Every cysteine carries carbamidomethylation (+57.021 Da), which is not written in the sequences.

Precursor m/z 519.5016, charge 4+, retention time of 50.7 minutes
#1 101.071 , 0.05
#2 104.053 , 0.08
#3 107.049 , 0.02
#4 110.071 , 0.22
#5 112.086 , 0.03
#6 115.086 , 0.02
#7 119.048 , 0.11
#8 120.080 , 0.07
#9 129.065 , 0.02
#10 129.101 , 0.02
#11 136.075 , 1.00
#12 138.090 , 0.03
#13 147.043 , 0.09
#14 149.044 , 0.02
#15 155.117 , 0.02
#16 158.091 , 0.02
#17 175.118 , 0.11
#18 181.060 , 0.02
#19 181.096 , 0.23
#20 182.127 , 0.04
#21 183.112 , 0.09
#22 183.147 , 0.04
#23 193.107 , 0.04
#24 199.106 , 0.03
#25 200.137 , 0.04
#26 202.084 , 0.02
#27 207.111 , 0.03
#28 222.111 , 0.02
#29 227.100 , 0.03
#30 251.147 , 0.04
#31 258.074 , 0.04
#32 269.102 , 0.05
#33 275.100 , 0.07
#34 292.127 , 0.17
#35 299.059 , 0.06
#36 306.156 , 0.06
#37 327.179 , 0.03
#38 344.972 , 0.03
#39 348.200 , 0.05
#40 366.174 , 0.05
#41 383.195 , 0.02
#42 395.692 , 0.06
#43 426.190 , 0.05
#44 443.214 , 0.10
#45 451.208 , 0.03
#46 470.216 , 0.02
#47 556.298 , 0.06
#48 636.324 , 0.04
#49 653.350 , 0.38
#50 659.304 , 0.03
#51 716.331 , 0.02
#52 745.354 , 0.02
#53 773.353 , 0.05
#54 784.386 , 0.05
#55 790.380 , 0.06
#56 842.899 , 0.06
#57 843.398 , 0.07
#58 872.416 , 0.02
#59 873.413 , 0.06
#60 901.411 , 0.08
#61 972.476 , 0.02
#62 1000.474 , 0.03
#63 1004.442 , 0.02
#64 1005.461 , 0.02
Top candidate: YQVPERFEGGQMPLHMR
Certainty: secure
Theoretical neutral mass: 2073.9877 Da
Error: -5.0 ppm
Explained intensity: 65%
Order taken from the database: Y1-Q2, P4-Q11
Annotated peaks: {"y1": 175.118, "y2": 306.156, "y3": 443.214, "y3^2+": 222.111, "y4": 556.298, "y5": 653.350, "y5^2+": 327.179, "y6": 784.386, "y14^2+": 842.899, "b2": 292.127, "y1-NH3": 158.091, "y3-NH3": 426.190, "y5-NH3": 636.324, "b2-NH3": 275.100, "int PE-CO": 199.106, "int PE": 227.100, "int LH": 251.147, "int HM": 269.102, "int PLH": 348.200, "int PERFE": 659.304, "int PERFEG": 716.331, "Imm-Q": 101.071, "Imm-M": 104.053, "Imm-H": 110.071, "Imm-R-NH3": 112.086, "Imm-F": 120.080, "Imm-Y": 136.075, "y14^2+ M+1": 843.398}

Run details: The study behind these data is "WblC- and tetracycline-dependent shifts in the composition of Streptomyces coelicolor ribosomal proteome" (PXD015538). Organism: Streptomyces coelicolor A3(2). Sample details: strain: A3(2); material: 70S ribosome fraction; genotype: wblC deletion mutant; treatment: tetracycline; dose: 0.25 µg/ml; time: 2 h. Digestion of the proteins employed trypsin. Setup: Q Exactive, HCD.